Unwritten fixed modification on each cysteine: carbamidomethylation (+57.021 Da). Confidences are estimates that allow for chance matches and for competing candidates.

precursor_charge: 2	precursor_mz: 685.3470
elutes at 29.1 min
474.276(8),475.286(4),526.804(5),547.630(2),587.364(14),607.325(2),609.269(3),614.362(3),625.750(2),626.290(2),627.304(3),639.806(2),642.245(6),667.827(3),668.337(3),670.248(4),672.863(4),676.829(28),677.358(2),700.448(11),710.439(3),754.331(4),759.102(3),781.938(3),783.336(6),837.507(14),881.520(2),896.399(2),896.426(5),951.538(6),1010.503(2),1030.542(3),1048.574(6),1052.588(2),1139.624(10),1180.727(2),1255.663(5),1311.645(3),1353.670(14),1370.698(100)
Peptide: DDSTNHLLLWR
How sure: firm, 99%
Mods: none; Calculated mass: 1368.6786 Da; Source protein: Rho guanine nucleotide exchange factor 17 (Arhgef17, Q80U35); Residues: 2046-2056; Species: Mus musculus; Order taken from the database: L9-R11
Fragment matches:
- y3, 474.276
- y4, 587.364
- y5, 700.448
- y6, 837.507
- y7, 951.538
- y8, 1052.588
- y8^2, 526.804
- y9, 1139.624
- b6, 670.248
- b7, 783.336
- b8, 896.399
- a6, 642.245
- precursor-NH3^2, 676.829

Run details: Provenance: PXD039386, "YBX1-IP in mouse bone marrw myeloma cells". Source organism: Mus musculus. Sample details: material: bone marrow myeloma cells; treatment: immunoprecipitation with anti-YBX1 antibody; extract: YBX1 immunoprecipitate, in-gel trypsin digest. Digested with trypsin. The instrument was Q Exactive HF, and the fragmentation method was CID.